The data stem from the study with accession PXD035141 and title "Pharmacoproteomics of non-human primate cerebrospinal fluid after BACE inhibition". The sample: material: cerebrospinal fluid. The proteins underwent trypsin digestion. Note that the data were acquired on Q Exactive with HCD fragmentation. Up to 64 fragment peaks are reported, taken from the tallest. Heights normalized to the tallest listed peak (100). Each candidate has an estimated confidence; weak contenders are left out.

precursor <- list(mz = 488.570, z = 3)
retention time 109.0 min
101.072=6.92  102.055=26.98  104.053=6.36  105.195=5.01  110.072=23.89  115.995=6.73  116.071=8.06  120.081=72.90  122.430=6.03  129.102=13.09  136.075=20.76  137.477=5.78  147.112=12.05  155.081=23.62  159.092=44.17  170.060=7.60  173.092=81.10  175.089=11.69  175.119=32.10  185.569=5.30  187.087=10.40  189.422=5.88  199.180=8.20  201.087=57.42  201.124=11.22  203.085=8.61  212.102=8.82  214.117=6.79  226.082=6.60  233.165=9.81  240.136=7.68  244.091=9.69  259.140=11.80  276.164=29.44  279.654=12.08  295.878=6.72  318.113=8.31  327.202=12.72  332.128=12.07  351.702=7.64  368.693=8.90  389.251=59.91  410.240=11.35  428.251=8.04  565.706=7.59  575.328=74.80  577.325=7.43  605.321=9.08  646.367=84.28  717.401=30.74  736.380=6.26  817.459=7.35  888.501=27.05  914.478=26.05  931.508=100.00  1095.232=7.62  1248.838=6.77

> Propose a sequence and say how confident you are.
AEMADQTAAWLTR, almost certain

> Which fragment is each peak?
y1+ = 175.119; y2+ = 276.164; y3+ = 389.251; y4+ = 575.328; y5+ = 646.367; y6+ = 717.401; b2+ = 201.087; b3+ = 332.128; y2-NH3+ = 259.140; y4-NH3++ = 279.654; a2+ = 173.092; MA-CO internal = 175.089; MA internal = 203.085; DQ internal = 244.091; MAD internal = 318.113; immonium Q = 101.072; immonium E = 102.055; immonium M = 104.053; immonium W = 159.092

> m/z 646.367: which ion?
You are looking at y5+ at m/z 646.367, which corresponds to the last 5 residues (AWLTR), charge 1+.

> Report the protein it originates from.
Complement C4-B preproprotein (C4B, H9YW54), residues 1279 to 1291; number of other genes with the same peptide: 4.

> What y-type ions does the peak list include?
y1, y2, y3, y4, y5 and y6.

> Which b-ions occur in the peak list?
b2 and b3.